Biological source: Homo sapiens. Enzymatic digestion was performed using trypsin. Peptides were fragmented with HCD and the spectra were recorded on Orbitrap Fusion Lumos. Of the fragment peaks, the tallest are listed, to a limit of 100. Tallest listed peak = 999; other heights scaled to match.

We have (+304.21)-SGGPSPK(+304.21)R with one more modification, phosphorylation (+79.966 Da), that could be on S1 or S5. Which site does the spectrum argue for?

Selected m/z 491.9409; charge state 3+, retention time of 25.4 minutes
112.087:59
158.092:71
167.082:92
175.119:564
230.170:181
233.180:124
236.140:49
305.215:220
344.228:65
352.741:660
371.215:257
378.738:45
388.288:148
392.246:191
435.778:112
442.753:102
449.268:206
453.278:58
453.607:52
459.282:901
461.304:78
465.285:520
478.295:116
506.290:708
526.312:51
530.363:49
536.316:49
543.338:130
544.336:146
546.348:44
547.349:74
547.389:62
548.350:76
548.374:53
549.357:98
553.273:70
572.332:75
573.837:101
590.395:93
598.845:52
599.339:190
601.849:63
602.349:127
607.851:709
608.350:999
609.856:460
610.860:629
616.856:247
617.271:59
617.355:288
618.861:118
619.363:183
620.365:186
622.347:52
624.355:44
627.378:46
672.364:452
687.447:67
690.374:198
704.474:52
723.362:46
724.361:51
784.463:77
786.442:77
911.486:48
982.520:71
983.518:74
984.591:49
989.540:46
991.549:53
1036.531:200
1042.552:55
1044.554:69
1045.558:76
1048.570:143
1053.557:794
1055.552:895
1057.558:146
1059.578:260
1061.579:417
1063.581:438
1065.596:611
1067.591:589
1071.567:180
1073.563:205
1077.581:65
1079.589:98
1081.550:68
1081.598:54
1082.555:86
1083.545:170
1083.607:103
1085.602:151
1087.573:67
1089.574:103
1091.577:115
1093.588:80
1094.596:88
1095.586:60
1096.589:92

Supporting ion data: b(1) at 392.246, b(2) at 449.268 and b(3) at 506.290. Fit: S5, not S1. site: S5 | peptide: (+304.21)-SGGPS(+79.97)PK(+304.21)R.

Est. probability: 0.98
Explained peaks:
112.087,imm. R-17
158.092,y(1)-17
175.119,y(1)
305.215,cleaved tag
344.228,y(3)-17^2+
352.741,y(3)^2+
392.246,b(1)
435.778,y(5)-98^2+
449.268,b(2)
459.282,precursor-98^3+
478.295,a(3)
506.290,b(3)
590.395,y(2)-17
672.364,b(5)-98
687.447,y(3)-17
704.474,y(3)
984.591,y(7)-98